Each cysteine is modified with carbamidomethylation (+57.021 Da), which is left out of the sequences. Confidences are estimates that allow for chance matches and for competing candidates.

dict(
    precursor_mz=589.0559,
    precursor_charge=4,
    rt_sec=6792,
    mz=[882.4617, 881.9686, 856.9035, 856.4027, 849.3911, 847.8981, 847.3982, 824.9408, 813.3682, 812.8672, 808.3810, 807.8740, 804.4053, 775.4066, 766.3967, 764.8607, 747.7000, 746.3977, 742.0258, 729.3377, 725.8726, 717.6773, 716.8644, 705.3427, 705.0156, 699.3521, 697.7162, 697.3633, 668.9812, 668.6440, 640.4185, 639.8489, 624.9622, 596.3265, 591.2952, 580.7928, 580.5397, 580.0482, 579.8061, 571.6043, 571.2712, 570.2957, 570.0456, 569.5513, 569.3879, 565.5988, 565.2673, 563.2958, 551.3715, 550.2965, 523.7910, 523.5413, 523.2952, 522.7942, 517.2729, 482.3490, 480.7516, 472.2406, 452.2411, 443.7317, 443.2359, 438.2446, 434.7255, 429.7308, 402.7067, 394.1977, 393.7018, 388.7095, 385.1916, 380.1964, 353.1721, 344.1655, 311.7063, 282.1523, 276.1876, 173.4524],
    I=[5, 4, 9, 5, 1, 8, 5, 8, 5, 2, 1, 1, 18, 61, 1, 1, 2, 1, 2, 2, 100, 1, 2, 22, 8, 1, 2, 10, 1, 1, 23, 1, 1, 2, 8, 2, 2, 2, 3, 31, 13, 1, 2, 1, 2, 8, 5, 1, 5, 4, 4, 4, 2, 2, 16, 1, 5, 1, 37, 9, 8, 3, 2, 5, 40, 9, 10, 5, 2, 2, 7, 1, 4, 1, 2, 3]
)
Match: M(+15.99)RTSVNVVGDSFGAGIVYHLSK
Match confidence: 90%
Modified residues: oxidation on M1; Molecular formula: C103H165N29O32S; Mass error: +2.1 ppm; Matched intensity: 66%; Measured neutral mass: 2352.194 Da
Peaks accounted for:
b6-H2O(2+) 344.1655
b6(2+) 353.1721
b7-H2O(2+) 393.7018
b7-NH3(2+) 394.1977
b7(2+) 402.7067
b8-H2O(2+) 443.2359
b8-NH3(2+) 443.7317
b8(2+) 452.2411
b9-NH3(2+) 472.2406
b9(2+) 480.7516
y15(3+) 517.2729
y10(2+) 522.7942
y10(2+)+i 523.2952
y16(3+) 550.2965
a5 563.2958
b5 591.2952
y11(2+) 596.3265
y12(2+) 639.8489
y13(2+) 697.3633
b6 705.3427
y14-H2O(2+) 716.8644
y14(2+) 725.8726
y15-H2O(2+) 766.3967
y15(2+) 775.4066
b7 804.4053
y16(2+) 824.9408
y17(2+) 881.9686

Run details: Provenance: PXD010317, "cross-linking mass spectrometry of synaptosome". Sampled organism(s): Mus musculus. Sample conditions: run type: fraction series; strain: C57BL/6; material: cerebellum; extract: synaptosome fraction; treatment: DSSO cross-linking; fraction: SCX fraction 19. Proteins were proteolysed with trypsin. Tandem mass spectra were obtained on LTQ Orbitrap Elite by means of CID fragmentation.